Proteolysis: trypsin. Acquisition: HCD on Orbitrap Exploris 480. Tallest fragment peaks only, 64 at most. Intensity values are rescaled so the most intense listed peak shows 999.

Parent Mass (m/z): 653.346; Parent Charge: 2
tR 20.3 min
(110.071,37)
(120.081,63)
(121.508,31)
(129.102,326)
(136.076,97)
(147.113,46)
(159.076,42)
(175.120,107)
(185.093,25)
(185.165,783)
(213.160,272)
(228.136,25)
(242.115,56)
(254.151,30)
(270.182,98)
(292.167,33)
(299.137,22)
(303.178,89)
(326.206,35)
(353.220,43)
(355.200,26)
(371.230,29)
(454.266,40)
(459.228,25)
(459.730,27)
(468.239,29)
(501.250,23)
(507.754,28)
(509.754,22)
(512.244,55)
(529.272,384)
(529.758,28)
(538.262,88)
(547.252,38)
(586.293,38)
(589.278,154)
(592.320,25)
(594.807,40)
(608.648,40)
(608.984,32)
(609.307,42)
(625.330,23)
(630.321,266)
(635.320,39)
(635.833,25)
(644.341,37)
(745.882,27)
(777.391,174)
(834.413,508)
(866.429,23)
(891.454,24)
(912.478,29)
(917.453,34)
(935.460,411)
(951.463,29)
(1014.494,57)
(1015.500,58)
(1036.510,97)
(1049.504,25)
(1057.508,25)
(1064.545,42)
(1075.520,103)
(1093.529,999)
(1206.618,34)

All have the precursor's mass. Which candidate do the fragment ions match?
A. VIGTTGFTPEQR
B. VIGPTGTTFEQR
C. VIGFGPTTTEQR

Option A. Count of matched b and y ions: 14 for A, 7 for B and 7 for C.

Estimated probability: 99%
Marked peaks: 120.081 (immonium F), 159.076 (GT internal), 175.120 (y1+), 185.165 (a2+), 213.160 (b2+), 270.182 (b3+), 303.178 (y2+), 353.220 (b4-H2O+), 371.230 (b4+), 454.266 (b5-H2O+), 459.228 (y8-H2O++), 459.730 (y8-H2O++ isotope), 468.239 (y8++), 509.754 (y9-H2O++), 512.244 (y4-NH3+), 529.272 (y4+), 538.262 (y10-H2O++), 594.807 (y11-H2O++), 630.321 (y5+), 644.341 (prec-H2O++), 777.391 (y6+), 834.413 (y7+), 917.453 (y8-H2O+), 935.460 (y8+), 1036.510 (y9+), 1075.520 (y10-H2O+), 1093.529 (y10+), 1206.618 (y11+)